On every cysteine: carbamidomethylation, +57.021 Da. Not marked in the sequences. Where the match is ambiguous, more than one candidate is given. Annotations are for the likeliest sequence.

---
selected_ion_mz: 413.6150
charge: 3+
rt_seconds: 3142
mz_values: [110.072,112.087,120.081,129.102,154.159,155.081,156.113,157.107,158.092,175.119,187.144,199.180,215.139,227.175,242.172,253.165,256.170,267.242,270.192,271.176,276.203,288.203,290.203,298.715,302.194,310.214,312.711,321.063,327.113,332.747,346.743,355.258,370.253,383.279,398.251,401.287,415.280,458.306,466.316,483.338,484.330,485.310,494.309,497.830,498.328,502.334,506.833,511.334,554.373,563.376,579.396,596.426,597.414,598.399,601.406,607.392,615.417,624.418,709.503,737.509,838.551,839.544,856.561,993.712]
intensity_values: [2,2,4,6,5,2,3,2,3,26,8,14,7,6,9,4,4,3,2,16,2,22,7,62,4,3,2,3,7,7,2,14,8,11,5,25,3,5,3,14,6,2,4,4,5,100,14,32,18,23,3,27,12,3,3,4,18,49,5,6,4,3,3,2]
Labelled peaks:
| m/z | ion |
|---|---|
| 175.119 | y1 +R |
| 288.203 | y2 +L |
| 401.287 | y3 +L |
| 502.334 | y4 +T |
| 615.417 | y5 +L |
| 856.561 | y7 +QL |
| 506.833 | y8(2+) +R |
| 563.376 | y9(2+) +L |
| 227.175 | b2 +LL |
| 383.279 | b3 +R |
| 511.334 | b4 +Q |
| 256.170 | b4(2+) |
| 624.418 | b5 +L |
| 312.711 | b5(2+) |
| 737.509 | b6 +L |
| 838.551 | b7 +T |
| 157.107 | y1-H2O |
| 158.092 | y1-NH3 |
| 270.192 | y2-H2O |
| 271.176 | y2-NH3 |
| 485.310 | y4-NH3 |
| 497.830 | y8-H2O(2+) |
| 554.373 | y9-H2O(2+) |
| 494.309 | b4-NH3 |
| 607.392 | b5-NH3 |
| 199.180 | a2 |
| 483.338 | a4 |
| 596.426 | a5 |
| 709.503 | a6 |
| 187.144 | int. LT-CO |
| 215.139 | int. LT |
| 398.251 | int. LRQ |
| 112.087 | R-NH3 immonium |
| 498.328 | y8-H2O(2+) M+1 |
Leading candidate: LLRQLLTLLR
ID confidence: very strong
Alternatives: none
Formula: C57H107N17O13; Calculated monoisotopic mass: 1237.8234 Da; Share of listed intensity explained: 71%; Order not shown by the fragments: none

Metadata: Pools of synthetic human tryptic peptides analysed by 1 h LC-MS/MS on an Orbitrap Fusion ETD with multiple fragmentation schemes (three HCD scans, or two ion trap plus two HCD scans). The sample: run type: standard. These are HCD spectra. Origin: chemical peptide synthesis.